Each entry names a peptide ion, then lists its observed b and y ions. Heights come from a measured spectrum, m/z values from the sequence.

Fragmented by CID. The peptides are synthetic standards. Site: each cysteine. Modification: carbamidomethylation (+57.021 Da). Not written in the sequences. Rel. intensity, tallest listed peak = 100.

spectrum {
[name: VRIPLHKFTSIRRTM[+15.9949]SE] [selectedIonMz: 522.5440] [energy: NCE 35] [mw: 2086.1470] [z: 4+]
| Product m/z | Relative | assignment |
| :--- | :--- | :--- |
| 1243.610 | 1 | y10 |
| 995.494 | 1 | y8 |
| 994.547 | 1 | y16^2 |
| 970.554 | 1 | b16^2 |
| 916.496 | 1 | y15^2 |
| 908.462 | 1 | y7 |
| 853.520 | 1 | b14^2 |
| 844.552 | 2 | b7 |
| 811.428 | 1 | y13^2 |
| 754.886 | 17 | y12^2 |
| 724.946 | 2 | b12^2 |
| 716.457 | 23 | b6 |
| 686.356 | 92 | y11^2 |
| 663.367 | 3 | y16^3 |
| 647.372 | 42 | b16^3 |
| 646.896 | 55 | b11^2 |
| 639.277 | 3 | y5 |
| 622.309 | 100 | y10^2 |
| 618.361 | 4 | b15^3 |
| 611.333 | 7 | y15^3 |
| 590.353 | 41 | b10^2 |
| 579.398 | 59 | b5 |
| 573.638 | 6 | y14^3 |
| 569.349 | 5 | b14^3 |
| 548.774 | 6 | y9^2 |
| 546.837 | 3 | b9^2 |
| 541.287 | 5 | y13^3 |
| 535.667 | 2 | b13^3 |
| 503.593 | 43 | y12^3 |
| 498.251 | 18 | y8^2 |
| 496.314 | 16 | b8^2 |
| 483.633 | 7 | b12^3 |
| 483.176 | 7 | y4 |
| 466.314 | 5 | b4 |
| 457.906 | 25 | y11^3 |
| 454.735 | 3 | y7^2 |
| 422.779 | 44 | b7^2 |
| 415.208 | 2 | y10^3 |
| 398.193 | 3 | y6^2 |
| 393.905 | 2 | b10^3 |
| 382.128 | 1 | y3 |
| 369.261 | 8 | b3 |
| 366.185 | 1 | y9^3 |
| 358.732 | 22 | b6^2 |
| 332.503 | 1 | y8^3 |
| 331.212 | 1 | b8^3 |
| 320.142 | 1 | y5^2 |
| 303.492 | 1 | y7^3 |
| 290.202 | 1 | b5^2 |
| 282.189 | 1 | b7^3 |
| 265.797 | 4 | y6^3 |
| 256.177 | 4 | b2 |
| 239.490 | 4 | b6^3 |
| 235.092 | 3 | y2 |
| 233.660 | 3 | b4^2 |
| 185.134 | 2 | b3^2 |
| 148.060 | 2 | y1 |
}

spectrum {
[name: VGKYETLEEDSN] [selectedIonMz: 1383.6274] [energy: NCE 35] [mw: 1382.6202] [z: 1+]
| Product m/z | Relative | assignment |
| :--- | :--- | :--- |
| 1284.559 | 3 | y11 |
| 1251.574 | 69 | b11 |
| 1227.538 | 14 | y10 |
| 1164.542 | 100 | b10 |
| 1099.443 | 4 | y9 |
| 1049.515 | 48 | b9 |
| 936.379 | 4 | y8 |
| 920.472 | 35 | b8 |
| 807.337 | 5 | y7 |
| 791.430 | 35 | b7 |
| 706.289 | 3 | y6 |
| 678.346 | 10 | b6 |
| 593.205 | 2 | y5 |
| 577.298 | 10 | b5 |
| 464.162 | 1 | y4 |
| 448.255 | 2 | b4 |
}

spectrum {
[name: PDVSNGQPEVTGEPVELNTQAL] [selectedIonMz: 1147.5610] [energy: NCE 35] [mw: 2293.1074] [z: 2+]
| Product m/z | Relative | assignment |
| :--- | :--- | :--- |
| 1982.967 | 1 | y19 |
| 1963.924 | 1 | b19 |
| 1895.935 | 1 | y18 |
| 1862.877 | 1 | b18 |
| 1781.892 | 2 | y17 |
| 1748.834 | 12 | b17 |
| 1724.870 | 2 | y16 |
| 1635.750 | 8 | b16 |
| 1596.812 | 58 | y15 |
| 1506.707 | 19 | b15 |
| 1499.759 | 1 | y14 |
| 1370.716 | 7 | y13 |
| 1310.586 | 76 | b13 |
| 1271.648 | 49 | y12 |
| 1181.543 | 5 | b12 |
| 1170.600 | 19 | y11 |
| 1124.522 | 33 | b11 |
| 1113.579 | 6 | y10 |
| 1023.474 | 40 | b10 |
| 984.536 | 100 | y9 |
| 924.406 | 7 | b9 |
| 887.483 | 8 | y8 |
| 795.363 | 1 | b8 |
| 788.415 | 8 | y7 |
| 698.310 | 35 | b7 |
| 659.372 | 2 | y6 |
| 570.252 | 1 | b6 |
| 546.288 | 4 | y5 |
| 513.230 | 3 | b5 |
| 432.245 | 3 | y4 |
}

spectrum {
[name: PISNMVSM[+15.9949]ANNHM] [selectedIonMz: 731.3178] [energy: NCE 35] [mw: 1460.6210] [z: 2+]
| Product m/z | Relative | assignment |
| :--- | :--- | :--- |
| 1364.576 | 1 | y12 |
| 1251.491 | 88 | y11 |
| 1175.518 | 21 | b11 |
| 1164.459 | 22 | y10 |
| 1061.475 | 10 | b10 |
| 1050.417 | 15 | y9 |
| 947.432 | 13 | b9 |
| 919.376 | 8 | y8 |
| 876.395 | 23 | b8 |
| 820.308 | 18 | y7 |
| 682.791 | 24 | y12^2 |
| 656.792 | 100 | b12^2 |
| 642.328 | 57 | b6 |
| 626.249 | 77 | y11^2 |
| 586.240 | 58 | y5 |
| 543.260 | 11 | b5 |
| 525.712 | 12 | y9^2 |
| 515.203 | 25 | y4 |
| 460.192 | 6 | y8^2 |
| 412.219 | 10 | b4 |
| 401.160 | 11 | y3 |
| 367.141 | 8 | y6^2 |
| 298.176 | 9 | b3 |
| 287.117 | 10 | y2 |
| 211.144 | 4 | b2 |
}

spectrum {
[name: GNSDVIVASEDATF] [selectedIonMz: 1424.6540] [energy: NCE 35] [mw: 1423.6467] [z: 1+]
| Product m/z | Relative | assignment |
| :--- | :--- | :--- |
| 1367.633 | 10 | y13 |
| 1259.575 | 100 | b13 |
| 1253.590 | 9 | y12 |
| 1158.527 | 52 | b12 |
| 1087.490 | 27 | b11 |
| 1051.531 | 5 | y10 |
| 972.463 | 12 | b10 |
| 839.378 | 21 | y8 |
| 756.389 | 30 | b8 |
| 740.310 | 9 | y7 |
}